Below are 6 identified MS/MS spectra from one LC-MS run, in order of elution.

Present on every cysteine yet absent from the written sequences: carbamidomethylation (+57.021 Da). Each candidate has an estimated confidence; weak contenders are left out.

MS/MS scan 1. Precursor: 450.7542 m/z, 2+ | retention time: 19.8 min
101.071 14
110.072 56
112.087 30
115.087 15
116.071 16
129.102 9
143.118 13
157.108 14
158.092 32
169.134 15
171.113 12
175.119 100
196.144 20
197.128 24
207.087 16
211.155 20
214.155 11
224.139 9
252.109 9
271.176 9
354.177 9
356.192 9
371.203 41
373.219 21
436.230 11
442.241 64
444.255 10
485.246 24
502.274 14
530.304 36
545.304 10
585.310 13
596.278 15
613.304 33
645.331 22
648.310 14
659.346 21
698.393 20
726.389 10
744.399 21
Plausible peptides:
* RVDNQLR [almost certain]
Mods: none
Matched intensity: 60%
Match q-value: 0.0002
Observed mass: 899.494 Da
Order not fixed by the main ion series: none
Peak identities:
101.071 14 immonium Q
110.072 56 n/a
112.087 30 immonium R-NH3
115.087 15 n/a
116.071 16 n/a
129.102 9 n/a
143.118 13 n/a
157.108 14 y1-H2O
158.092 32 y1-NH3
169.134 15 n/a
171.113 12 n/a
175.119 100 y1
196.144 20 n/a
197.128 24 n/a
207.087 16 n/a
211.155 20 n/a
214.155 11 n/a
224.139 9 n/a
252.109 9 n/a
271.176 9 y2-NH3
354.177 9 b3-NH3
356.192 9 internal NQL
371.203 41 b3
373.219 21 n/a
436.230 11 n/a
442.241 64 p-NH3^2+
444.255 10 n/a
485.246 24 b4
502.274 14 n/a
530.304 36 y4
545.304 10 n/a
585.310 13 a5
596.278 15 b5-NH3
613.304 33 b5
645.331 22 y5
648.310 14 n/a
659.346 21 n/a
698.393 20 a6
726.389 10 b6
744.399 21 y6

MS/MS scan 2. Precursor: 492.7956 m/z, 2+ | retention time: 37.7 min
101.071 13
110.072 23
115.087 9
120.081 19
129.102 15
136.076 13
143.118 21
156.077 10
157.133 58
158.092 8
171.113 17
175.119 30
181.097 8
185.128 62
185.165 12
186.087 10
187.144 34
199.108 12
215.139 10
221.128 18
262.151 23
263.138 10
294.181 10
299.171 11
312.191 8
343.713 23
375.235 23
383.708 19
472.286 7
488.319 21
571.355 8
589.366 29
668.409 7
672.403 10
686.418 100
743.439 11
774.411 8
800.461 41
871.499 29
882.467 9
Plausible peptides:
* IANPTLLSR [almost certain]
Mods: none
Matched intensity: 72%
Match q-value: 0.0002
Observed mass: 983.577 Da
Order not fixed by the main ion series: none
Peak identities:
101.071 13 n/a
110.072 23 n/a
115.087 9 n/a
120.081 19 n/a
129.102 15 n/a
136.076 13 n/a
143.118 21 n/a
156.077 10 n/a
157.133 58 a2
158.092 8 y1-NH3
171.113 17 internal PT-CO
175.119 30 y1
181.097 8 internal PT-H2O
185.128 62 b2
185.165 12 n/a
186.087 10 internal AN
187.144 34 internal TL-CO
199.108 12 internal PT
215.139 10 internal TL
221.128 18 n/a
262.151 23 y2
263.138 10 n/a
294.181 10 internal PTL-H2O
299.171 11 b3
312.191 8 internal PTL
343.713 23 y6^2+
375.235 23 y3
383.708 19 n/a
472.286 7 n/a
488.319 21 y4
571.355 8 y5-H2O
589.366 29 y5
668.409 7 y6-H2O
672.403 10 n/a
686.418 100 y6
743.439 11 n/a
774.411 8 n/a
800.461 41 y7
871.499 29 y8
882.467 9 n/a

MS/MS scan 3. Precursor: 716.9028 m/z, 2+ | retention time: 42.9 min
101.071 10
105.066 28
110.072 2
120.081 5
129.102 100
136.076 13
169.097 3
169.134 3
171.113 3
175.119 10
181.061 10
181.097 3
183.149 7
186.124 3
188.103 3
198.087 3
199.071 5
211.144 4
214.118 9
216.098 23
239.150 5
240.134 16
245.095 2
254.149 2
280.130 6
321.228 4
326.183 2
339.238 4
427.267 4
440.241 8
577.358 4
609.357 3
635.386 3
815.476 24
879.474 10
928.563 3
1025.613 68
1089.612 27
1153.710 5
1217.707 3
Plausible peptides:
* SQKPLPM[+15.9949]YILAR [highly likely]
Mods: oxidation on M7
Matched intensity: 51%
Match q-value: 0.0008
Observed mass: 1431.791 Da
Order not fixed by the main ion series: S1-Q2, P4-L5, P6-M7, Y8-A11
Peak identities:
101.071 10 immonium Q
105.066 28 n/a
110.072 2 n/a
120.081 5 n/a
129.102 100 n/a
136.076 13 immonium Y
169.097 3 n/a
169.134 3 n/a
171.113 3 n/a
175.119 10 y1
181.061 10 n/a
181.097 3 n/a
183.149 7 n/a
186.124 3 n/a
188.103 3 a2
198.087 3 b2-H2O
199.071 5 b2-NH3
211.144 4 n/a
214.118 9 n/a
216.098 23 b2
239.150 5 n/a
240.134 16 n/a
245.095 2 n/a
254.149 2 n/a
280.130 6 n/a
321.228 4 n/a
326.183 2 b3-H2O
339.238 4 internal KPL
427.267 4 n/a
440.241 8 y7^2+
577.358 4 y10-CH4SO^2+
609.357 3 y10^2+
635.386 3 y5
815.476 24 y7-CH4SO
879.474 10 y7
928.563 3 y8-CH4SO
1025.613 68 y9-CH4SO
1089.612 27 y9
1153.710 5 y10-CH4SO
1217.707 3 y10

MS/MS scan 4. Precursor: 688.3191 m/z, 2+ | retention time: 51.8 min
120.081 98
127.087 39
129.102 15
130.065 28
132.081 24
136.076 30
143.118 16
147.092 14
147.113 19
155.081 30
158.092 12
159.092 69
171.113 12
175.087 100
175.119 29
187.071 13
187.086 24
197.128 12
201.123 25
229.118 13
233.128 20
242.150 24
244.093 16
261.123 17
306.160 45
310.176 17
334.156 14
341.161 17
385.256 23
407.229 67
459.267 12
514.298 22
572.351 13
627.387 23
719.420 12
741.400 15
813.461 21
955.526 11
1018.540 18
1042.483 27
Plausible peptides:
* FWSENASFPYK [highly likely]
Mods: none
Matched intensity: 38%
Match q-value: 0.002
Observed mass: 1374.624 Da
Order not fixed by the main ion series: F1-W2, S3-F8
Peak identities:
120.081 98 immonium F
127.087 39 n/a
129.102 15 y1-H2O
130.065 28 n/a
132.081 24 n/a
136.076 30 immonium Y
143.118 16 n/a
147.092 14 n/a
147.113 19 y1
155.081 30 n/a
158.092 12 n/a
159.092 69 immonium W
171.113 12 n/a
175.087 100 n/a
175.119 29 n/a
187.071 13 n/a
187.086 24 n/a
197.128 12 n/a
201.123 25 n/a
229.118 13 n/a
233.128 20 n/a
242.150 24 n/a
244.093 16 n/a
261.123 17 n/a
306.160 45 a2
310.176 17 y2
334.156 14 b2
341.161 17 n/a
385.256 23 n/a
407.229 67 y3
459.267 12 n/a
514.298 22 n/a
572.351 13 n/a
627.387 23 n/a
719.420 12 n/a
741.400 15 n/a
813.461 21 n/a
955.526 11 n/a
1018.540 18 n/a
1042.483 27 y9

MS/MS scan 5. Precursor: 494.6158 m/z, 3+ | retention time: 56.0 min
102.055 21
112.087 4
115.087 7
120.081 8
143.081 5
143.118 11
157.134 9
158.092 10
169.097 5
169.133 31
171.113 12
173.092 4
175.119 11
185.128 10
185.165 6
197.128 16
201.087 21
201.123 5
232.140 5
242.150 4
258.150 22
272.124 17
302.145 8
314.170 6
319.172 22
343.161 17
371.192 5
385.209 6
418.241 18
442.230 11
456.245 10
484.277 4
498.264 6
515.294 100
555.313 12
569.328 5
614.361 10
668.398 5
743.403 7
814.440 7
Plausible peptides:
* VAAEAILAEVPVSGR [almost certain]
Mods: none
Matched intensity: 91%
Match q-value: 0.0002
Observed mass: 1480.826 Da
Order not fixed by the main ion series: V1-A2
Peak identities:
102.055 21 immonium E
112.087 4 immonium R-NH3
115.087 7 internal AA-CO
120.081 8 n/a
143.081 5 internal AA
143.118 11 a2
157.134 9 internal AI-CO
158.092 10 y1-NH3
169.097 5 n/a
169.133 31 internal VP-CO
171.113 12 b2
173.092 4 internal AE-CO
175.119 11 y1
185.128 10 internal AI
185.165 6 n/a
197.128 16 internal VP
201.087 21 internal AE
201.123 5 n/a
232.140 5 y2
242.150 4 b3
258.150 22 y5^2+
272.124 17 internal AAE
302.145 8 y3-NH3
314.170 6 internal EAI
319.172 22 y3
343.161 17 internal AAEA
371.192 5 b4
385.209 6 internal AEAI
418.241 18 y4
442.230 11 b5
456.245 10 n/a
484.277 4 n/a
498.264 6 y5-NH3
515.294 100 y5
555.313 12 b6
569.328 5 n/a
614.361 10 y6
668.398 5 b7
743.403 7 y7
814.440 7 y8

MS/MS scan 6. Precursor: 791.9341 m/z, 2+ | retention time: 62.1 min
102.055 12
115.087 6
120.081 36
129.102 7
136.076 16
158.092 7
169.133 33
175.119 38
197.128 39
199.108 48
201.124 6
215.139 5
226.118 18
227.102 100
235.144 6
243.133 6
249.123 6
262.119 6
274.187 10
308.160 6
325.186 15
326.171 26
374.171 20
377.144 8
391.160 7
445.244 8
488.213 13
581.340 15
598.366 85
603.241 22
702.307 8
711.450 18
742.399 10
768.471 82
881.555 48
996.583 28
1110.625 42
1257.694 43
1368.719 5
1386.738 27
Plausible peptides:
* VPEFNDLGLPQVVR [almost certain]
Mods: none
Matched intensity: 93%
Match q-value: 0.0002
Observed mass: 1581.854 Da
Order not fixed by the main ion series: P10-V12
Peak identities:
102.055 12 immonium E
115.087 6 n/a
120.081 36 immonium F
129.102 7 n/a
136.076 16 n/a
158.092 7 y1-NH3
169.133 33 a2
175.119 38 y1
197.128 39 b2
199.108 48 internal PE-CO
201.124 6 n/a
215.139 5 n/a
226.118 18 internal PQ
227.102 100 internal PE
235.144 6 n/a
243.133 6 n/a
249.123 6 n/a
262.119 6 internal FN
274.187 10 y2
308.160 6 b3-H2O
325.186 15 internal PQV
326.171 26 b3
374.171 20 internal PEF
377.144 8 internal FND
391.160 7 internal EFN
445.244 8 n/a
488.213 13 internal PEFN
581.340 15 y5-NH3
598.366 85 y5
603.241 22 internal PEFND
702.307 8 b6
711.450 18 y6
742.399 10 y13^2+
768.471 82 y7
881.555 48 y8
996.583 28 y9
1110.625 42 y10
1257.694 43 y11
1368.719 5 y12-H2O
1386.738 27 y12

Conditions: Organism of origin: Synechococcus elongatus PCC 7942 = FACHB-805. Conditions of this sample: strain: PCC 7942; material: isolated thylakoid membranes; genotype: wild type; medium: BG11; treatment: growth light (40 µmol photons m-2 s-1); time: 14 days. Protein digestion was performed with trypsin. Instrument: Q Exactive.